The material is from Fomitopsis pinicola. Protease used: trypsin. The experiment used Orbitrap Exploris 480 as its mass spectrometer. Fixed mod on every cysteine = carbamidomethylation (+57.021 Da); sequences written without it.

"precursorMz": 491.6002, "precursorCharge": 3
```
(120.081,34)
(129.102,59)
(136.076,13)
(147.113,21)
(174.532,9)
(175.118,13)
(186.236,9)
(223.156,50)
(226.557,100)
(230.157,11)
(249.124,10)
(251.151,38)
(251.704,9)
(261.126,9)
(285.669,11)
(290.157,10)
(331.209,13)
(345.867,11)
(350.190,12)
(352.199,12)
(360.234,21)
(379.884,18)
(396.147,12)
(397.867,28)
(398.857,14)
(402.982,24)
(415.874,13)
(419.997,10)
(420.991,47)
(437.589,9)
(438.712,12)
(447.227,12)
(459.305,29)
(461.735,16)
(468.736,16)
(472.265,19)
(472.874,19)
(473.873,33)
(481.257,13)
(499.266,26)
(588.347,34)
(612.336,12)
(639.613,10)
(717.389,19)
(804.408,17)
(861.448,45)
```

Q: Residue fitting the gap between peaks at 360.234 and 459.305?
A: A gap of 99.071 fits valine (V), residue mass 99.068.

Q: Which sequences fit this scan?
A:
- HITFIGSEEVGRK [99%]

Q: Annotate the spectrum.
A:
immonium F 120.081
y1-H2O 129.102
y1 147.113
a2 223.156
y4++ 230.157
b2 251.151
y5-H2O++ 285.669
y6-H2O++ 350.190
b3 352.199
y3 360.234
y4 459.305
b4-H2O 481.257
b4 499.266
y5 588.347
y6 717.389
y8 861.448

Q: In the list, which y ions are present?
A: y1, y3, y4, y5, y6 and y8.

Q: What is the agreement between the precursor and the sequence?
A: m/z (calc) = 491.6001; error = +0.3 ppm.

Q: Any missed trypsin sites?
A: 1 missed, following R12.

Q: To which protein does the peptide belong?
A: Aldehyde dehydrogenase domain-containing protein (FOMPIDRAFT_1022465, S8EH06, Fomitopsis schrenkii), residues 290 to 302.